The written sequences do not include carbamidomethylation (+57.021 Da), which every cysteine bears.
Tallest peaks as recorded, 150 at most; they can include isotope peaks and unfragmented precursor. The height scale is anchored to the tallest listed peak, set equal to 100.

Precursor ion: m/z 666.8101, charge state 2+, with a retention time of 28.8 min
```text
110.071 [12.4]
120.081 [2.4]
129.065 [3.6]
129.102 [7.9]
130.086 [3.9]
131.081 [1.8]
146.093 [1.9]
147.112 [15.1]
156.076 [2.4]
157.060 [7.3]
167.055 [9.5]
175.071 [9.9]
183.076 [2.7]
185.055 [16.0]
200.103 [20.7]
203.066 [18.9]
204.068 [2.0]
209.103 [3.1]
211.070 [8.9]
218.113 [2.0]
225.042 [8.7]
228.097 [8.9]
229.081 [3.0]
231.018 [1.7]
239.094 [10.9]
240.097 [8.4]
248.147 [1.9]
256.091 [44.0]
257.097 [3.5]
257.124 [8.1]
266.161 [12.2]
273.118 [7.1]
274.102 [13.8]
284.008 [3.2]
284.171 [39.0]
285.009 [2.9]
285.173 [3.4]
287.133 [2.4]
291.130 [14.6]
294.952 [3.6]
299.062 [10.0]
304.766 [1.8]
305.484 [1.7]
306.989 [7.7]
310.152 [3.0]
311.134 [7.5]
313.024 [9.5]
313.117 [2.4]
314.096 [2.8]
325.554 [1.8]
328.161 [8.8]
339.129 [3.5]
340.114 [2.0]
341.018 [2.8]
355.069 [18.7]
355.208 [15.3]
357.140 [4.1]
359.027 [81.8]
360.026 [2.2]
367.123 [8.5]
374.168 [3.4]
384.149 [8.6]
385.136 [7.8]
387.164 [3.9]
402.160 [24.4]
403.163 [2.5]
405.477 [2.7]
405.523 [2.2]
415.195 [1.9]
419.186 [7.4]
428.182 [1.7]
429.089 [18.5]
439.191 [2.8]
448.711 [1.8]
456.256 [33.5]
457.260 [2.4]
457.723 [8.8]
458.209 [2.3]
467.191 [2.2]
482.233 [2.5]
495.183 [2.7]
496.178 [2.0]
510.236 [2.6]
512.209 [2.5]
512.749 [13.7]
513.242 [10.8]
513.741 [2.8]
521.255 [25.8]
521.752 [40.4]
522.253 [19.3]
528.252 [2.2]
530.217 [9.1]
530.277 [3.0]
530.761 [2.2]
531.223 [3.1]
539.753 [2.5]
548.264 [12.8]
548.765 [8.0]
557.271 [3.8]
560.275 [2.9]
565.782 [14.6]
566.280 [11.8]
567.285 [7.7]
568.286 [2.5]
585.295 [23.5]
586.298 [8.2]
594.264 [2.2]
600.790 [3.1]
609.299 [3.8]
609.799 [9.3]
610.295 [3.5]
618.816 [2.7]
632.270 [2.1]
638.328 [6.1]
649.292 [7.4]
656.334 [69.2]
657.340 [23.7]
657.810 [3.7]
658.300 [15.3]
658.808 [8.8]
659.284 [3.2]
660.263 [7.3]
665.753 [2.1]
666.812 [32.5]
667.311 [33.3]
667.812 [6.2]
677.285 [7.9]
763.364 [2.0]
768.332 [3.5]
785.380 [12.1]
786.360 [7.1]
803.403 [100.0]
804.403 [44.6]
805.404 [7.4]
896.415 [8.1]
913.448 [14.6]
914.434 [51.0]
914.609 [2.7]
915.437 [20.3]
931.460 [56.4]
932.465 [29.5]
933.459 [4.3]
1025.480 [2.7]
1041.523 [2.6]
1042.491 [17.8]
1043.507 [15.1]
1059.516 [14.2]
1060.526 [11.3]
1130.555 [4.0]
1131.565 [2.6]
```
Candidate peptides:
1. N[+0.9840]SAQQFAETAHK [99%]
Explained intensity: 69% | Bonds covered: 11 of 11 | Protein's organism: Homo sapiens | Observed mass: 1331.606 Da | Order taken from the database: none
Fragment assignments: 110.071 = imm H, 120.081 = imm F, 129.102 = y1-H2O, 130.086 = y1-NH3, 147.112 = y1, 175.071 = a2, 185.055 = b2-H2O, 200.103 = AQ internal, 203.066 = b2, 204.068 = b2 isotope, 209.103 = AH internal, 256.091 = b3-H2O, 257.097 = b3-H2O isotope, 257.124 = QQ internal, 266.161 = y2-H2O, 274.102 = b3, 284.171 = y2, 285.173 = y2 isotope, 287.133 = SAQ internal, 310.152 = TAH internal, 328.161 = AQQ internal, 355.208 = y3, 374.168 = a4, 384.149 = b4-H2O, 385.136 = b4-NH3, 402.160 = b4, 403.163 = b4 isotope, 415.195 = SAQQ internal, 439.191 = ETAH internal, 456.256 = y4, 457.260 = y4 isotope, 457.723 = y8-NH3++, 512.209 = b5-H2O, 521.255 = y9-H2O++, 521.752 = y9-NH3++, 522.253 = y9-NH3++ isotope, 530.217 = b5, 531.223 = b5 isotope, 557.271 = y10-NH3++, 565.782 = y10++, 566.280 = y10++ isotope, 585.295 = y5, 586.298 = y5 isotope, 600.790 = y11-NH3++, 609.299 = y11++, 638.328 = y6-H2O, 649.292 = a6, 656.334 = y6, 657.340 = y6 isotope, 657.810 = p-H2O++, 658.300 = p-NH3++, 660.263 = b6-NH3, 666.812 = p++, 667.311 = p++ isotope, 667.812 = p++ 2nd isotope, 677.285 = b6, 803.403 = y7, 804.403 = y7 isotope, 805.404 = y7 2nd isotope, 913.448 = y8-H2O, 914.434 = y8-NH3, 915.437 = y8-NH3 isotope, 931.460 = y8, 932.465 = y8 isotope, 1042.491 = y9-NH3, 1059.516 = y9, 1060.526 = y9 isotope, 1130.555 = y10, 1131.565 = y10 isotope

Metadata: Taxon: Homo sapiens. The digestion used trypsin. Which fragmentation method? HCD.